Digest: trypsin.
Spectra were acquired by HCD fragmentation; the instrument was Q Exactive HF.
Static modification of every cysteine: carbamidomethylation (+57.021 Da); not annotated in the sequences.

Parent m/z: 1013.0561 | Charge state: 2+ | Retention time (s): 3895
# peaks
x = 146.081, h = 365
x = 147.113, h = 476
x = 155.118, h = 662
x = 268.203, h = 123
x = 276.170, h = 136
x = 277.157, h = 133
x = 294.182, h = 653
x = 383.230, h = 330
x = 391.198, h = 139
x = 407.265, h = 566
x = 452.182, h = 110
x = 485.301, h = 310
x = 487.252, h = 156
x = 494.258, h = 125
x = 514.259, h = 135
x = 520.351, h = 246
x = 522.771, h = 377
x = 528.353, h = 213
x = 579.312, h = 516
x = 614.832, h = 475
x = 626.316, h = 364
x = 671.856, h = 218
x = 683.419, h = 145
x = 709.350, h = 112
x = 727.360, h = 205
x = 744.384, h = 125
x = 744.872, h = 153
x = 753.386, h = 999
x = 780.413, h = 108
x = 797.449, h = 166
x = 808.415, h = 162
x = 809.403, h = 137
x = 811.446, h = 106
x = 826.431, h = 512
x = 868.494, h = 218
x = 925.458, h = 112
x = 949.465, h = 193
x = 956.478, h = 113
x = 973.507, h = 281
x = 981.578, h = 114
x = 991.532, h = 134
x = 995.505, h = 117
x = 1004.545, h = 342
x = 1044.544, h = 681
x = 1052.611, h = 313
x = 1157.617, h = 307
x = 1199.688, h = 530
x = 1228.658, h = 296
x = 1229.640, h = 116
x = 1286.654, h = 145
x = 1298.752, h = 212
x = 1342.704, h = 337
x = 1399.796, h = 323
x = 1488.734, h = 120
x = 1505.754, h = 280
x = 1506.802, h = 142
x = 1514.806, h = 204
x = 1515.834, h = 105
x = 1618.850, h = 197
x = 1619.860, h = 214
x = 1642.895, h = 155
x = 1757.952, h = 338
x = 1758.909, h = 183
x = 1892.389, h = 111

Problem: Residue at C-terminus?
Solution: K = lysine.

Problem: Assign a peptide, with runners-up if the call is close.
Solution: [+26.0157]-KLDQDTVFALANYILFK - very likely

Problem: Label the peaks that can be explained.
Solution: 753.386 is b13 2+, 1044.544 is b9, 155.118 is b1, 294.182 is y2, 407.265 is y3, 1199.688 is y10, 579.312 is b10 2+, 826.431 is b7, 147.113 is y1, 614.832 is b11 2+, 522.771 is b9 2+, 626.316 is b5, 1004.545 is prec-NH3 2+, 1342.704 is b12, 383.230 is b3, 1399.796 is y12, 1052.611 is y9, 1157.617 is b10, 1228.658 is b11, 973.507 is b8, 1505.754 is b13, 520.351 is y4, 868.494 is y7, 671.856 is b12 2+, 1619.860 is b14 13C, 1298.752 is y11, 727.360 is b6, 1618.850 is b14, 797.449 is y6, 808.415 is b7-H2O, 487.252 is b8 2+, 1642.895 is y14, 744.872 is b13-NH3 2+, 683.419 is y5, 391.198 is NYI internal, 809.403 is b7-NH3, 276.170 is y2-H2O, 514.259 is b9-NH3 2+, 277.157 is y2-NH3, 744.384 is b13-H2O 2+, 494.258 is b4-NH3, 268.203 is b2, 1488.734 is b13-NH3, 981.578 is y8, 956.478 is b8-NH3, 709.350 is b6-H2O

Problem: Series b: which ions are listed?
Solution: b1, b2, b3, b5, b6, b7, b8, b9, b10, b11, b12, b13 and b14.

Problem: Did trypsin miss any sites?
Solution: 1, located after K1.

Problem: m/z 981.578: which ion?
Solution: m/z 981.578 is identified as y8, representing the last 8 residues (LANYILFK), charge 1+.